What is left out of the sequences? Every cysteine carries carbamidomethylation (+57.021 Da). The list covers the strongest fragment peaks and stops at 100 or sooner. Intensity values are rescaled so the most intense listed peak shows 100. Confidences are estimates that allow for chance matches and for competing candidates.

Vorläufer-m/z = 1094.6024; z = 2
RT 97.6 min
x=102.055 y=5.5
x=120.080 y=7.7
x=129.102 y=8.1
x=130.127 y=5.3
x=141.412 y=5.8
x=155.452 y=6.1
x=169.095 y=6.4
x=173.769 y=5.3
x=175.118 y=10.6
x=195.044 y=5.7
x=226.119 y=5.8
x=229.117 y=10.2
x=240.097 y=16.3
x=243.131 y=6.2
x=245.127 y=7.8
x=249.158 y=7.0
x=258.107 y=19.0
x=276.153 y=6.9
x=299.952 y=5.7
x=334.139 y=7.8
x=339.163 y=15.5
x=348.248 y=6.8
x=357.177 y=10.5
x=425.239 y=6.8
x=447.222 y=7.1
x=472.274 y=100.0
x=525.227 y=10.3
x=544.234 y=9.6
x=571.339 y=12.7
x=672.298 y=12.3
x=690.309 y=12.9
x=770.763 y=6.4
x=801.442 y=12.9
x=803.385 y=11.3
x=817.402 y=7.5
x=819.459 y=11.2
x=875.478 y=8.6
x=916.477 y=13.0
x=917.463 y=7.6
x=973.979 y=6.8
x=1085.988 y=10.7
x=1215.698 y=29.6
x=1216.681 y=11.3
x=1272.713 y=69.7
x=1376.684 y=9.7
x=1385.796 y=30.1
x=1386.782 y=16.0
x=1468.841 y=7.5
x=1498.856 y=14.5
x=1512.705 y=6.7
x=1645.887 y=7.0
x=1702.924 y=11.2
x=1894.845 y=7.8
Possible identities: {"EQVEGFLLGPSLVTFVPVEK": "very strong, 99%"}
Modified residues: none
Bonds covered: 10 of 19
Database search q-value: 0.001
Fragment ions: 472.274: y4, 1272.713: y12, 1385.796: y13, 1215.698: y11, 258.107: b2, 240.097: b2-H2O, 339.163: b3-H2O, 1498.856: y14, 916.477: b8, 690.309: b6, 801.442: y7-H2O, 571.339: y5, 672.298: b6-H2O, 803.385: b7, 819.459: y7, 357.177: b3, 525.227: b5-H2O, 229.117: internal-VE, 129.102: y1-H2O, 334.139: internal-EGF, 120.080: immonium F, 447.222: internal-EGFL, 276.153: y2, 425.239: internal-VPVE, 102.055: a1

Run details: The sample originates from Marchantia polymorpha. The sample: run type: fraction series; material: thallus with rhizoids; pooled conditions: Tak-1, Tak-2, Mpfer-1, Mpmri-1; extract: strong cation exchange fractionation; fraction: SCX fraction 7. The protein sample was treated with trypsin for digestion. The instrument in this experiment was Q Exactive Plus; ions were fragmented by HCD.